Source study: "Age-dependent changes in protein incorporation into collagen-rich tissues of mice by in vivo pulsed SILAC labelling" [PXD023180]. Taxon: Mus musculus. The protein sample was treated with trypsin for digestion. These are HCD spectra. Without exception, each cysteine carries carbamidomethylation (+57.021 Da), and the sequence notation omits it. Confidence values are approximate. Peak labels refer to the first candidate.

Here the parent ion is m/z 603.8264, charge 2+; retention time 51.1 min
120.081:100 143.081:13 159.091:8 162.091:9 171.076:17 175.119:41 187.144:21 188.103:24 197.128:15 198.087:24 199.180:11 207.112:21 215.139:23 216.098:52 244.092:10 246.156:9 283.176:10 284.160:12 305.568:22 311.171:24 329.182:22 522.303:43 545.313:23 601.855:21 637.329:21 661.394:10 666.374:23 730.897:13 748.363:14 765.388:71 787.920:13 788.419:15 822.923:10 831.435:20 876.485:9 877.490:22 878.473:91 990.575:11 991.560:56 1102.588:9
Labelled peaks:
mz,ion
175.119,y1
187.144,int. TL-CO
188.103,a2
197.128,int. TL-H2O
198.087,b2-H2O
215.139,int. TL
216.098,b2
244.092,int. QD
246.156,y2
311.171,b3-H2O
329.182,b3
522.303,y4
637.329,y5
748.363,y6-NH3
765.388,y6
878.473,y7
991.560,y8
Top hit: NTLLQDYLAR, almost certain, 99%
Error: -1.8 ppm
Intensity explained: 57%
Protein: Cartilage intermediate layer protein 2 (Cilp2, D3Z7H8)
Protein positions: 1030-1039
Taxon: Mus musculus
Neutral mass: 1205.638 Da
Termini: one end was not made by the enzyme